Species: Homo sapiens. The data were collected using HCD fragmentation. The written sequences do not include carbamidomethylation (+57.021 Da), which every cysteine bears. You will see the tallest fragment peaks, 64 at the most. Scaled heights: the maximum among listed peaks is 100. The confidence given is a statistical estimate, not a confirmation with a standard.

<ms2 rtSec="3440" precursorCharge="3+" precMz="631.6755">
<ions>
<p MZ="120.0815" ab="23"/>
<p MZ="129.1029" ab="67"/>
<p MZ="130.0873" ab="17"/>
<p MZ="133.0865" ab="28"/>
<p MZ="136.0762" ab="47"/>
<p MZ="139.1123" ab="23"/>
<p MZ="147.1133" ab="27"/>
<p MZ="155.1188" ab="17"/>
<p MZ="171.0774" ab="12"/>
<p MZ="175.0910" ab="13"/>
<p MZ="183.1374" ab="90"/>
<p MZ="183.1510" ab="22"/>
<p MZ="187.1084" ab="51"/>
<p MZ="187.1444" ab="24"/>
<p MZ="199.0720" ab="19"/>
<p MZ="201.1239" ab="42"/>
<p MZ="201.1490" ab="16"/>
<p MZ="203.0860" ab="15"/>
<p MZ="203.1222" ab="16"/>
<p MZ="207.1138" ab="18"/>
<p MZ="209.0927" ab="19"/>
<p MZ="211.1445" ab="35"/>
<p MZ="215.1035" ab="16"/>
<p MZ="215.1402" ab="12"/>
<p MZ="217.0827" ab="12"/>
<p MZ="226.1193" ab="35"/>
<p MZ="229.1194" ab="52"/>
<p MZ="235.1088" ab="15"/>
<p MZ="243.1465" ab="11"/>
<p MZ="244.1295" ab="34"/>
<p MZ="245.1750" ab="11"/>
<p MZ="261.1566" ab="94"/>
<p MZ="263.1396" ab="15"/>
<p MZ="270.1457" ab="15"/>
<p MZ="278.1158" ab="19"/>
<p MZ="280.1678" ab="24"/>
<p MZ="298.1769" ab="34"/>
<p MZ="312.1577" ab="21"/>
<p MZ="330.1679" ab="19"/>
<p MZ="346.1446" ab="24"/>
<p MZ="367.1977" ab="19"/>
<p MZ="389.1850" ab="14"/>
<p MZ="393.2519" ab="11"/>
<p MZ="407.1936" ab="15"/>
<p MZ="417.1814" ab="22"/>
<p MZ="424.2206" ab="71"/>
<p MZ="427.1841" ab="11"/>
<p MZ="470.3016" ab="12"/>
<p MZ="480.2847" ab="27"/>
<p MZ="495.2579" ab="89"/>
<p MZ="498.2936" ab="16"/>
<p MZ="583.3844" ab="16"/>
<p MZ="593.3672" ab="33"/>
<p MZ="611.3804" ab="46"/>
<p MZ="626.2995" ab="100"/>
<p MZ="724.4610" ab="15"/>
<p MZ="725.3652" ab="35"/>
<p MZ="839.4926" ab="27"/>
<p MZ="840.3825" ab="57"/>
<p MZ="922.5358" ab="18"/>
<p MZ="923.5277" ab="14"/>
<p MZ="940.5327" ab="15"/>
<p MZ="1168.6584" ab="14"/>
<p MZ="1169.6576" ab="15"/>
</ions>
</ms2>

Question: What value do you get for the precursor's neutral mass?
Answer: The calculation (m/z − 1.00728) × 3 returns 1892.005 Da.

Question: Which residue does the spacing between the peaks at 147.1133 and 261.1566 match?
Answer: A residue mass of 114.0429, that of asparagine (N), matches the observed gap of 114.0433.

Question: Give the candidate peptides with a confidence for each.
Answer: LPLSSILDTLDVMAYNK 0.95

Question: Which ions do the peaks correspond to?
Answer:
ion	m/z
y1-H2O	129.1029
y1-NH3	130.0873
Y immonium	136.0762
y1	147.1133
int(MA-CO)	175.0910
a2	183.1510
int(DV-CO)	187.1084
int(TL-CO)	187.1444
int(DT-H2O)	199.0720
int(LS)	201.1239
int(MA)	203.0860
int(AY-CO)	207.1138
b2	211.1445
int(DV)	215.1035
int(TL)	215.1402
int(DT)	217.0827
int(LD)	229.1194
int(AY)	235.1088
y2-H2O	243.1465
y2-NH3	244.1295
y2	261.1566
int(YN)	278.1158
int(PLS-H2O)	280.1678
int(PLS)	298.1769
int(LDT-H2O)	312.1577
int(LDT)	330.1679
int(DVM)	346.1446
b4-H2O	393.2519
y3-NH3	407.1936
int(DVMA)	417.1814
y3	424.2206
a5	470.3016
b5-H2O	480.2847
y4	495.2579
b5	498.2936
a6	583.3844
b6-H2O	593.3672
b6	611.3804
y5	626.2995
b7	724.4610
y6	725.3652
b8	839.4926
b9-H2O	922.5358
b9	940.5327
b11	1168.6584
b11 M+1	1169.6576

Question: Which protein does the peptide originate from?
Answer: Beta-hexosaminidase subunit alpha (HEXA, P06865), residues 181 to 197.

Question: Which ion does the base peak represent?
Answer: Assignment for m/z 626.2995: y5, i.e. the last 5 residues (MAYNK), charge 1+.